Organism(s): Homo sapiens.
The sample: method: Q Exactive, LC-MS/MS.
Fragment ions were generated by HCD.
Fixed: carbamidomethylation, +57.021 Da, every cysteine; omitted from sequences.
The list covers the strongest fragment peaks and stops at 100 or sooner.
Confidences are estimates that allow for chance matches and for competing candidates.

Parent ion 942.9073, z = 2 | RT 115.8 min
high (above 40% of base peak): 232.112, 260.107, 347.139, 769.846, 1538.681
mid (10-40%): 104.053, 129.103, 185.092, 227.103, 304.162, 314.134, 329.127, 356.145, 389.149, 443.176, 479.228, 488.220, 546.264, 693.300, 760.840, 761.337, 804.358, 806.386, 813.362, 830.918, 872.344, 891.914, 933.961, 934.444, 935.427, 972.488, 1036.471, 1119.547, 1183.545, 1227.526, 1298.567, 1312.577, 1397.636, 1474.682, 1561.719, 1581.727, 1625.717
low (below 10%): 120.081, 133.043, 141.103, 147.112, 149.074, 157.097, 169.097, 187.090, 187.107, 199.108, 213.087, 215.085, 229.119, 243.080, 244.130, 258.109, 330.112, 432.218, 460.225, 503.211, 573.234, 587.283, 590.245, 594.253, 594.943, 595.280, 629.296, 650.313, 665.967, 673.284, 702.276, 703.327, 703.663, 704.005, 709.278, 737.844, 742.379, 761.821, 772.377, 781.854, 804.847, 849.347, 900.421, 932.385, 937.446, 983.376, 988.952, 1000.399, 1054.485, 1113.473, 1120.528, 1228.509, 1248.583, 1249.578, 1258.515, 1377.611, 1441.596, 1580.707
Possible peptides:
1) CVSPEEFTEIM(ox)NQRE | 99%
PTMs: oxidation on M11 | Monoisotopic mass: 1883.8030 Da | Matched intensity: 66% | Bond coverage: 11 of 14 | Measured neutral mass: 1883.800 Da
Labelled peaks: {"104.053": "imm. M", "120.081": "imm. F", "133.043": "a1", "157.097": "int(SP-CO)", "169.097": "int(VS-H2O)", "185.092": "int(SP)", "187.107": "int(VS)", "199.108": "int(PE-CO)", "227.103": "int(PE)", "232.112": "a2", "260.107": "b2", "304.162": "y2", "314.134": "int(SPE)", "329.127": "b3-H2O", "347.139": "b3", "356.145": "int(PEE)", "432.218": "y3", "443.176": "int(SPEE)", "503.211": "int(PEEF)", "546.264": "y4", "573.234": "b5", "693.300": "y5", "702.276": "b6", "737.844": "y12-CH4SO++", "760.840": "y12-H2O++", "761.337": "y12-NH3++", "769.846": "y12++", "804.358": "y13-H2O++", "804.847": "y13-NH3++", "806.386": "y6", "813.362": "y13++", "849.347": "b7", "932.385": "b8-H2O", "935.427": "y7", "1036.471": "y8", "1119.547": "y9-CH4SO", "1183.545": "y9", "1248.583": "y10-CH4SO", "1249.578": "y10-CH4SO iso1", "1312.577": "y10", "1474.682": "y12-CH4SO", "1538.681": "y12", "1561.719": "y13-CH4SO", "1625.717": "y13"}